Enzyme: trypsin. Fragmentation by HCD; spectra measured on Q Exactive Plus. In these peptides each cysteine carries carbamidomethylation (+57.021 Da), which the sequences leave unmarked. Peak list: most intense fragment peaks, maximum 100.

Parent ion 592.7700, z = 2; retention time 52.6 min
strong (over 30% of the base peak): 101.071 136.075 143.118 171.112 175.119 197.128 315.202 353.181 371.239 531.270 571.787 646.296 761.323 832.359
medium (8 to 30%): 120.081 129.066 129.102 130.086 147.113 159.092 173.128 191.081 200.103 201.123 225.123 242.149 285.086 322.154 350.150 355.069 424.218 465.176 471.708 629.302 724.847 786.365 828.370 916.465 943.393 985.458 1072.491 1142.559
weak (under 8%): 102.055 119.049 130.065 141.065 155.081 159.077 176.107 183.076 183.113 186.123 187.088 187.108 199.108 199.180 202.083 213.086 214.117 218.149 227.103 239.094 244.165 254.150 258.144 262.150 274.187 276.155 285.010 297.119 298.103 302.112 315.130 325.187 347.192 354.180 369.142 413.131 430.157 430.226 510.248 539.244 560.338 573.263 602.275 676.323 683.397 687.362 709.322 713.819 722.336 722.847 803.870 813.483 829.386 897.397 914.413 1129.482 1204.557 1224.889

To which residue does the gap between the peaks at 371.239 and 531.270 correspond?
The gap amounts to 160.031; the matching residue is cysteine (C) with carbamidomethylation at residue mass 160.031.

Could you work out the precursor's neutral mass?
A neutral mass of 1183.525 Da follows from (m/z − 1.00728) × 2.

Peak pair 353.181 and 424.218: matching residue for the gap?
The residue matching the gap of 71.037 is alanine (A), residue mass 71.037.

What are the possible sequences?
[Gln->pyro-Glu]-QLQADDCPVR [99%]

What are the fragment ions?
{"immonium Q": 101.071, "y1": 175.119, "a2": 197.128, "b2": 225.123, "y2": 274.187, "int QAD": 315.130, "a3": 325.187, "b3": 353.181, "y3": 371.239, "b4": 424.218, "int QADD": 430.157, "y8-H2O++": 471.708, "y4": 531.270, "b5": 539.244, "y5": 646.296, "y6": 761.323, "y7": 832.359, "y8-NH3": 943.393}
Probable second peptide in the scan: AVYWDPETQKEDPAK [z=3] - y1 147.113, b2 171.112, y2 218.149, y3 315.202, y4 430.226, y6 687.362, y8 916.465, y10 1142.559